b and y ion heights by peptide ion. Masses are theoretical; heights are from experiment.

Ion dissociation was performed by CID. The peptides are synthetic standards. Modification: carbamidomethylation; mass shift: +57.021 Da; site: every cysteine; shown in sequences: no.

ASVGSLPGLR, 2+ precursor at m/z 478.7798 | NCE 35
159.08	2	b2+
175.12	4	y1+
258.14	4	b3+
288.20	3	y2+
315.17	7	b4+
345.22	4	y3+
399.75	50	y8++
402.20	6	b5+
442.28	100	y4+
443.26	26	y9++
515.28	25	b6+
555.36	22	y5+
612.34	7	b7+
642.39	27	y6+
669.36	2	b8+
699.41	85	y7+
782.44	3	b9+
798.48	9	y8+

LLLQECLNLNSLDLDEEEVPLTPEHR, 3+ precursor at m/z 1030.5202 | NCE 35
312.18	3	y2+
340.26	3	b3+
425.23	14	y7++
468.32	3	b4+
474.77	4	y8++
538.27	21	y4+
539.29	5	y9++
597.36	6	b5+
603.81	1	y10++
639.32	10	y5+
668.33	4	y11++
725.84	3	y12++
752.40	3	y6+
757.39	5	b6+
782.39	7	y13++
839.90	9	y14++
849.46	100	y7+
870.48	8	b7+
896.44	6	y15++
939.96	16	y16++
948.53	8	y8+
984.52	8	b8+
996.98	45	y17++
1053.52	20	y18++
1077.57	3	y9+
1097.60	11	b9+
1110.54	62	y19++
1167.08	40	y20++
1206.61	3	y10+
1211.65	6	b10+
1247.10	79	y21++
1298.68	3	b11+
1311.62	93	y22++
1335.65	4	y11+
1375.65	40	y23++
1411.76	6	b12+
1432.19	29	y24++
1450.68	2	y12+
1488.73	2	y25++
1526.79	5	b13+
1563.76	3	y13+
1639.87	4	b14+
1754.90	4	b15+

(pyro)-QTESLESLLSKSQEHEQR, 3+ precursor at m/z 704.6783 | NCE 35
213.09	2	b2+
216.61	2	y3++
285.14	3	y4++
303.18	11	y2+
342.13	3	b3+
349.66	1	y5++
413.69	3	y6++
429.16	14	b4+
432.22	6	y3+
457.21	8	y7++
521.26	8	y8++
542.25	7	b5+
564.77	28	y9++
569.28	12	y4+
600.31	4	b11++
621.32	36	y10++
643.83	4	b12++
671.29	11	b6+
677.86	23	y11++
698.32	10	y5+
721.37	63	y12++
758.32	4	b7+
772.38	4	b14++
785.89	100	y13++
826.38	7	y6+
840.91	10	b15++
842.44	25	y14++
871.40	5	b8+
885.95	28	y15++
905.43	17	b16++
913.41	11	y7+
950.47	2	y16++
969.46	5	b17++
984.49	8	b9+
1001.00	2	y17++
1041.51	2	y8+
1071.52	2	b10+
1128.54	3	y9+
1199.62	2	b11+
1241.62	5	y10+

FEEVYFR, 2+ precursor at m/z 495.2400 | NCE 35
175.12	1	y1+
277.12	44	b2+
322.19	7	y2+
406.16	17	b3+
485.25	29	y3+
505.23	7	b4+
584.32	23	y4+
668.29	3	b5+
713.36	100	y5+
815.36	1	b6+
842.40	5	y6+

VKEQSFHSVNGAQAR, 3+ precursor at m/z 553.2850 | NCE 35
228.17	7	b2+
357.21	3	b3+
358.20	2	y7++
374.21	2	y3+
428.72	7	b7++
445.25	2	y4+
470.24	7	y9++
472.24	10	b8++
502.27	10	y5+
521.77	15	b9++
543.78	7	y10++
578.79	6	b10++
587.29	6	y11++
607.30	1	b11++
616.32	27	y6+
642.82	11	b12++
651.32	10	y12++
706.85	49	b13++
715.84	100	y13++
719.37	5	b6+
742.37	1	b14++
779.89	6	y14++
802.42	10	y8+
856.43	3	b7+
939.48	2	y9+

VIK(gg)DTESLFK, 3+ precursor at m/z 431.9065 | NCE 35
147.11	2	y1+
213.16	23	b2+
228.15	5	b3++
247.65	4	y4++
285.67	5	b4++
294.18	7	y2+
312.17	2	y5++
336.19	6	b5++
362.70	6	y6++
400.71	20	b6++
407.27	20	y3+
420.21	38	y7++
444.23	2	b7++
455.30	2	b3+
494.30	37	y4+
500.77	2	b8++
541.28	100	y8++
570.32	6	b4+
574.30	2	b9++
597.82	17	y9++
623.34	9	y5+
671.37	2	b5+
724.39	3	y6+
800.41	2	b6+
839.41	1	y7+